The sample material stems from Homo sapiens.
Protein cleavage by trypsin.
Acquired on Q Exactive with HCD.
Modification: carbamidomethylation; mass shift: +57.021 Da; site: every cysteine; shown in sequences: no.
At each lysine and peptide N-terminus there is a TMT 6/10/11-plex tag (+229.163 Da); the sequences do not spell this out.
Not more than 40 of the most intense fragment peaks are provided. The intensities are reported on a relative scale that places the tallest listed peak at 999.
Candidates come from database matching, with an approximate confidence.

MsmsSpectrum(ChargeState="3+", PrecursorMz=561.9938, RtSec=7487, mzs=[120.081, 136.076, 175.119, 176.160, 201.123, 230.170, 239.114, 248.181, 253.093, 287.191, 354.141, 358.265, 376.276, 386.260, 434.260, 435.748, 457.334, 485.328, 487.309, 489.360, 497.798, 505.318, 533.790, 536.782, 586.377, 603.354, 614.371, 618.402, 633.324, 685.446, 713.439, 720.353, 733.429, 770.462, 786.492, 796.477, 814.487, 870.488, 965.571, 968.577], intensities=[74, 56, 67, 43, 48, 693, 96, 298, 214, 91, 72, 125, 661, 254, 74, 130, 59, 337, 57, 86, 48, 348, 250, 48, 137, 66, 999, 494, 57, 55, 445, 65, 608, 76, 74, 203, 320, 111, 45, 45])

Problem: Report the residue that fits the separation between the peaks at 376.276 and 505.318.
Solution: The gap comes to 129.042. The residue that fits is glutamine (Q) with deamidation, residue mass 129.043.

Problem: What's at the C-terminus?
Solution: That is lysine (K).

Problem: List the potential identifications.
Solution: GVVEVTHDLQ[Deamidated]K - near certain, 99%

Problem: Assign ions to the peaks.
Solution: 201.123 [int VT], 230.170 [cleaved tag], 239.114 [int TH], 253.093 [int HD], 287.191 [b1], 354.141 [int THD], 358.265 [a2], 376.276 [y1], 386.260 [b2], 435.748 [y5++], 457.334 [a3], 485.328 [b3], 487.309 [y2-H2O], 505.318 [y2], 533.790 [b8++], 586.377 [a4], 614.371 [b4], 618.402 [y3], 685.446 [a5], 713.439 [b5], 733.429 [y4], 786.492 [a6], 796.477 [b6-H2O], 814.487 [b6], 870.488 [y5]

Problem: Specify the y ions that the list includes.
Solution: y1, y2, y3, y4 and y5.

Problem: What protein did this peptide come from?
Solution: Serpin H1 (SERPINH1, P50454), residues 309 to 319.

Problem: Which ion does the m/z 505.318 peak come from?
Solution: m/z 505.318 = y2; the last 2 residues (QK), charge 1+.

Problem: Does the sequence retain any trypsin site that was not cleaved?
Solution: None were missed.